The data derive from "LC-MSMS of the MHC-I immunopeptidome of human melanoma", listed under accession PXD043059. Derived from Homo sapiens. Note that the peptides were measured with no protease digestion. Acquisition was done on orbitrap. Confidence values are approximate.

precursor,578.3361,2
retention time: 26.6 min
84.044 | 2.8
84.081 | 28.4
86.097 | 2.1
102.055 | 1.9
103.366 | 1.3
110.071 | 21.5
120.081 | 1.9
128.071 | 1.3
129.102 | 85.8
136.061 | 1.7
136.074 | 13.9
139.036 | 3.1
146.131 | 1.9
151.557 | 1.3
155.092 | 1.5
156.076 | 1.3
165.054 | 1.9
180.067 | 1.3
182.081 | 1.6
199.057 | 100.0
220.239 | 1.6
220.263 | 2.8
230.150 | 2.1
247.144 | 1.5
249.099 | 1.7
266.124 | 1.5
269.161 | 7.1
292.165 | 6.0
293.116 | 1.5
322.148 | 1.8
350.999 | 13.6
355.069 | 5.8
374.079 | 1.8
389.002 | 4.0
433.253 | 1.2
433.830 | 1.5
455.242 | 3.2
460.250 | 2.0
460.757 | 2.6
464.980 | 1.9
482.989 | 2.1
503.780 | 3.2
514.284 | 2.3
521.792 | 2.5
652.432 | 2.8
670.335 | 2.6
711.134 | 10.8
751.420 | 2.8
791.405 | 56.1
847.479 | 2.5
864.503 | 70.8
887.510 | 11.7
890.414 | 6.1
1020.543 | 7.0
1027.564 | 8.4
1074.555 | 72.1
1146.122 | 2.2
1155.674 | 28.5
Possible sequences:
* KYPDRVKHL 95%
Elemental formula: C53H86N16O13
Monoisotopic mass: 1154.6560 Da
Bond coverage: 4 of 8
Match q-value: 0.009
Taxon: Homo sapiens
Neutral mass: 1154.658 Da
Residues the ladder does not order: P3-D4, R5-K7, H8-L9
Explained peaks: imm K-NH3 84.081, imm L/I 86.097, imm H 110.071, imm Y 136.074, y2 269.161, b2 292.165, b8-H2O²⁺ 503.780, y8²⁺ 514.284, y5 652.432, y7-NH3 847.479, y7 864.503, b7 887.510, y8 1027.564